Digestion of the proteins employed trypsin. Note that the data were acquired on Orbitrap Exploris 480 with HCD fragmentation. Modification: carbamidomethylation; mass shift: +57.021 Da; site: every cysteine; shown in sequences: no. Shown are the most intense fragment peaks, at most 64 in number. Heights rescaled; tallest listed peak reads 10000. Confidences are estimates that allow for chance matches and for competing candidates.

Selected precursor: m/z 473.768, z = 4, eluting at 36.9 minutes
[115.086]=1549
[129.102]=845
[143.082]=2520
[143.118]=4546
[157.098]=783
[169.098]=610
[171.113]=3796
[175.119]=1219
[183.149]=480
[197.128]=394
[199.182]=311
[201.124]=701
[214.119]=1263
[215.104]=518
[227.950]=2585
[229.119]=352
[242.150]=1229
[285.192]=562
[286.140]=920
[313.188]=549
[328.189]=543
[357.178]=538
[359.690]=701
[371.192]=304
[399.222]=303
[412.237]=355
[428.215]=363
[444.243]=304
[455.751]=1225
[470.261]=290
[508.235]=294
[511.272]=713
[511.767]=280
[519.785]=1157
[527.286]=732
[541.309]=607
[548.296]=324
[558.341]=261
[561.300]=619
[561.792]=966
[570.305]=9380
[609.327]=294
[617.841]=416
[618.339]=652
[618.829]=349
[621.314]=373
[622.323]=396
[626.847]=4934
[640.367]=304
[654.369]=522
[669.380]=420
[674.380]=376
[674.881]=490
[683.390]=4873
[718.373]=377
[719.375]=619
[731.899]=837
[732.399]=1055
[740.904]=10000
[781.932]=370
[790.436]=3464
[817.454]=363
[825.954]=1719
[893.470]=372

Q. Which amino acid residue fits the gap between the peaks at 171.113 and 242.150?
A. Gap 71.037: alanine (A), residue mass 71.037.

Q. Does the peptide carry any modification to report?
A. No, there is none to report.

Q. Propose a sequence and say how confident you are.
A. VAAAVDLITQSHQGLGRR
Estimated confidence: almost certain

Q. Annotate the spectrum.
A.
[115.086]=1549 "int. AA-CO"
[129.102]=845 "unassigned"
[143.082]=2520 "int. AA"
[143.118]=4546 "a2"
[157.098]=783 "unassigned"
[169.098]=610 "unassigned"
[171.113]=3796 "b2"
[175.119]=1219 "y1"
[183.149]=480 "unassigned"
[197.128]=394 "unassigned"
[199.182]=311 "unassigned"
[201.124]=701 "int. DL-CO"
[214.119]=1263 "int. AAA"
[215.104]=518 "int. VD"
[227.950]=2585 "unassigned"
[229.119]=352 "int. DL"
[242.150]=1229 "b3"
[285.192]=562 "a4"
[286.140]=920 "int. AVD"
[313.188]=549 "b4"
[328.189]=543 "int. VDL"
[357.178]=538 "int. AAVD"
[359.690]=701 "unassigned"
[371.192]=304 "unassigned"
[399.222]=303 "int. AVDL"
[412.237]=355 "y7^2+"
[428.215]=363 "unassigned"
[444.243]=304 "unassigned"
[455.751]=1225 "y8^2+"
[470.261]=290 "unassigned"
[508.235]=294 "unassigned"
[511.272]=713 "y9-NH3^2+"
[511.767]=280 "unassigned"
[519.785]=1157 "y9^2+"
[527.286]=732 "b6"
[541.309]=607 "unassigned"
[548.296]=324 "unassigned"
[558.341]=261 "unassigned"
[561.300]=619 "y10-H2O^2+"
[561.792]=966 "y10-NH3^2+"
[570.305]=9380 "y10^2+"
[609.327]=294 "unassigned"
[617.841]=416 "y11-H2O^2+"
[618.339]=652 "y11-NH3^2+"
[618.829]=349 "unassigned"
[621.314]=373 "unassigned"
[622.323]=396 "unassigned"
[626.847]=4934 "y11^2+"
[640.367]=304 "b7"
[654.369]=522 "unassigned"
[669.380]=420 "y6-NH3"
[674.380]=376 "y12-H2O^2+"
[674.881]=490 "y12-NH3^2+"
[683.390]=4873 "y12^2+"
[718.373]=377 "unassigned"
[719.375]=619 "unassigned"
[731.899]=837 "y13-H2O^2+"
[732.399]=1055 "y13-H2O^2+ M+1"
[740.904]=10000 "y13^2+"
[781.932]=370 "y14-NH3^2+"
[790.436]=3464 "y14^2+"
[817.454]=363 "unassigned"
[825.954]=1719 "y15^2+"
[893.470]=372 "y8-NH3"

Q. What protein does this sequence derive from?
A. Fatty acid synthase (FASN, A0A0N8EUW9, Heterocephalus glaber), residues 2392 to 2409 (shared; other genes: 1).

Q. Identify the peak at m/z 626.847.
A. m/z 626.847 is labelled y11^2+, which refers to the last 11 residues (ITQSHQGLGRR), charge 2+.

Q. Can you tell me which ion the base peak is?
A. The peak at m/z 740.904 is y13^2+: the last 13 residues (DLITQSHQGLGRR), charge 2+.